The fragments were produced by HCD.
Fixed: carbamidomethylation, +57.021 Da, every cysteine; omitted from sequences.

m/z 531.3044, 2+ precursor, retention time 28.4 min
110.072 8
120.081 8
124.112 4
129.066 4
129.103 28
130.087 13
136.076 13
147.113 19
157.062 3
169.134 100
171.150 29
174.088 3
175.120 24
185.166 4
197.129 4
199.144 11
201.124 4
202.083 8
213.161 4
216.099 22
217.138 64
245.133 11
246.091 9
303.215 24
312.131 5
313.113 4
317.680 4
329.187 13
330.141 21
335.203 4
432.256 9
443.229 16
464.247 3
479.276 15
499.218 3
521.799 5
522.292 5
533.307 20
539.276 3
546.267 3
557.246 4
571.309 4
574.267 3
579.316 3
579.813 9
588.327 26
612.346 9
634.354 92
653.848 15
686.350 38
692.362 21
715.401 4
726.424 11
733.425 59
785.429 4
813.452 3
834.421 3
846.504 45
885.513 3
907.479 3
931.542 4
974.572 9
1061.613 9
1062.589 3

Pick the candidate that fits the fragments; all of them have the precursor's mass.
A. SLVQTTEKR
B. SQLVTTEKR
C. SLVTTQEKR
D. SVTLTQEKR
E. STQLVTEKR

Choice B, SQLVTTEKR. b and y ion matches: 8 for A, 11 for B, 5 for C, 4 for D and 5 for E.

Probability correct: 99%
Fragment ions: 175.120 (y1+) | 303.215 (y2+) | 432.256 (y3+) | 533.307 (y4+) | 634.354 (y5+) | 317.680 (y5++) | 733.425 (y6+) | 846.504 (y7+) | 974.572 (y8+) | 216.099 (b2+) | 329.187 (b3+) | 479.276 (y8-NH3++) | 612.346 (b6-H2O+) | 522.292 (prec-H2O++)